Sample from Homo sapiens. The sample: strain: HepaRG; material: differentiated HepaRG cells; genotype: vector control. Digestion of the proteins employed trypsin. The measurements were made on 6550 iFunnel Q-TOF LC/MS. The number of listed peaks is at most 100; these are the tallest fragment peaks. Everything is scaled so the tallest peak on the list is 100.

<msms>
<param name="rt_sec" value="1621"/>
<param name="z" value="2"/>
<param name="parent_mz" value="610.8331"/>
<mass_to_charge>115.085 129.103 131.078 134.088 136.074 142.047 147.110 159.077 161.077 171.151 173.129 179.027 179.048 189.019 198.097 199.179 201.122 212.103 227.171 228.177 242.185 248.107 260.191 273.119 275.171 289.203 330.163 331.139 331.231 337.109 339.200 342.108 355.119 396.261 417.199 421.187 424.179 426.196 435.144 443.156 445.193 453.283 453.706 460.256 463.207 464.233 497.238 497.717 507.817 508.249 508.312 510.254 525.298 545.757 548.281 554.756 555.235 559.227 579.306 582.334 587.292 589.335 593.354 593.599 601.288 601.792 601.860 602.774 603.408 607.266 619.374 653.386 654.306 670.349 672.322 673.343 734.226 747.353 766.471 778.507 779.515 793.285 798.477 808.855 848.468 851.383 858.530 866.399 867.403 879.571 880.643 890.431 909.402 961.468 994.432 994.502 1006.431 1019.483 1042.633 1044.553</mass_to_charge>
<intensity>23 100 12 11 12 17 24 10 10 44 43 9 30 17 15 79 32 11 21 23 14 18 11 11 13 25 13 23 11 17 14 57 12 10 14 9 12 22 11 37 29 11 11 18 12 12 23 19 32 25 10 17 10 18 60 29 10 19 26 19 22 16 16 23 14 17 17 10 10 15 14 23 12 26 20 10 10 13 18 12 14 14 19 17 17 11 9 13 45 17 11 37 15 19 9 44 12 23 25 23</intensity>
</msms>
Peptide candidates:
1. LLKPGGVLTYC(cam) | probable, 90%
Molecular formula: C56H93N13O15S
Calculated mass: 1219.6635 Da
Precursor mass error: -9.7 ppm
Taxon: Homo sapiens
Measured neutral mass: 1219.652 Da
Residues whose order the peaks leave open: P4-L8
Ions assigned: 199.179 = a2; 342.108 = y2; 994.502 = y9; 443.156 = y3; 179.048 = y1; 1042.633 = b10; 879.571 = b9; 275.171 = b6-NH3²⁺; 866.399 = y8; 778.507 = b8; 136.074 = immonium Y